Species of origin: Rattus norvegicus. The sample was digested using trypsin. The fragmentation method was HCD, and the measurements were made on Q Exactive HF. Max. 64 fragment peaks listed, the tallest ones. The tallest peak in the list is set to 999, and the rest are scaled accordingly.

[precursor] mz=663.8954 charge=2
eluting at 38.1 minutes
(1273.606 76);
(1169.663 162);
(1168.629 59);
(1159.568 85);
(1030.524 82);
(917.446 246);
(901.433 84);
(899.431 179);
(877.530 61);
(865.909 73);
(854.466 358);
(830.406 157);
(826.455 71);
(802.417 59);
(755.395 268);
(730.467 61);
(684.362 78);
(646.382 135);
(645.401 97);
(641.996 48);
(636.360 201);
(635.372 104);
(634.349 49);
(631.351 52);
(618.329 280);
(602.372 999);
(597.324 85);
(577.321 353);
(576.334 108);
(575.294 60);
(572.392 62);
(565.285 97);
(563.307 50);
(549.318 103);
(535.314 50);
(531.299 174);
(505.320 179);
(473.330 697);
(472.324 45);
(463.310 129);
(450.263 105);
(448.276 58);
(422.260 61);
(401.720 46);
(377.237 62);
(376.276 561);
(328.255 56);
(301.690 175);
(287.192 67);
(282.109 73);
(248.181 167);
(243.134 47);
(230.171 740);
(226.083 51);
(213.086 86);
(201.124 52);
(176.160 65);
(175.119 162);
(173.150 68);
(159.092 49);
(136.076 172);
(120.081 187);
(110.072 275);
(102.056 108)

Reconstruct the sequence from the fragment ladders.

The precursor, m/z 663.8954 with charge state 2+, has neutral mass 1325.776 Da.

y ladder from the C-terminus, baseline water + proton = 19.018:
y1 376.276: +357.258 = K(+229.16)
y2 473.330: +97.054 = P
y3 572.392: +99.062 = V
y5 730.467: +158.075 = tentatively A + S, or G + T, order unknown
y6 877.530: +147.063 = F
Last y ion to whole peptide (MH+): 449.25 = tentatively G + Y, after taking off the terminal +229.16, order unknown

b ladder, starting at 1.007 for a proton, read from the N-terminus:
b1 287.192: +286.185 = G with the terminal +229.16
b3 597.324: +310.132 = tentatively F + Y, order unknown
b4 684.362: +87.038 = S
b5 755.395: +71.033 = A
b6 854.466: +99.071 = V
Whole peptide (MH+, less water) minus the last b ion: 454.31 = tentatively K(+229.16) + P, order unknown

Given the precursor mass, the b ion at 287.192 and the y ion at 877.530 break bonds that are 163.07 apart: Y

Calculated mass 1325.775 Da; matched peptide [TMT6plex]-GYFSAVPK[TMT6plex].

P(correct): 0.99
Ions assigned: 120.08 -> immonium F | 136.08 -> immonium Y | 230.17 -> tag ion | 287.19 -> b1 | 376.28 -> y1 | 422.26 -> a2 | 473.33 -> y2 | 572.39 -> y3 | 597.32 -> b3 | 684.36 -> b4 | 730.47 -> y5 | 755.40 -> b5 | 854.47 -> b6 | 877.53 -> y6